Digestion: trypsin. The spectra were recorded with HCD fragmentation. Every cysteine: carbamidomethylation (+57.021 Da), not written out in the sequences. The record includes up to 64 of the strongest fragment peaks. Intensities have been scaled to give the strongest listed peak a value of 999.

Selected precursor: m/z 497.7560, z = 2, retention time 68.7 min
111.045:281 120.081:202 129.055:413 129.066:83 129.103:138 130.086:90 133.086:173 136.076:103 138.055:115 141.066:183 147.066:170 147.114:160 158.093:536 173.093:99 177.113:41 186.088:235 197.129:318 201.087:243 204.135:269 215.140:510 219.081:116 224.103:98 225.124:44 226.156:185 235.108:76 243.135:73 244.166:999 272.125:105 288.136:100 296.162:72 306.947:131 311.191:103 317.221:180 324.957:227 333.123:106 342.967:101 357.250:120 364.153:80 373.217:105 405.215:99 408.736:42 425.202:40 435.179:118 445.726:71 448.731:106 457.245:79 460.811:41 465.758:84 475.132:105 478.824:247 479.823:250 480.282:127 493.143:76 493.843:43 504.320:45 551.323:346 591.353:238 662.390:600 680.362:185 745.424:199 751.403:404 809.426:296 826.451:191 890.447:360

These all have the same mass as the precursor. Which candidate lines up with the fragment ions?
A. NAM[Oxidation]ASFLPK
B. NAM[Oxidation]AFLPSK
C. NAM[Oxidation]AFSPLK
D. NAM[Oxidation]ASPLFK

A
In terms of matched b and y ions, the counts are 10 for A, 7 for B, 8 for C and 8 for D.

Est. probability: 99%
Peak assignments:
immonium F	120.081
y1-H2O	129.103
y1-NH3	130.086
y1	147.114
a2	158.093
b2	186.088
y2-H2O	226.156
y2	244.166
b3	333.123
y3	357.250
y7-CH4SO++	373.217
y7++	405.215
precursor-CH4SO++	465.758
y4	504.320
y5	591.353
y6	662.390
y7-CH4SO	745.424
y7	809.426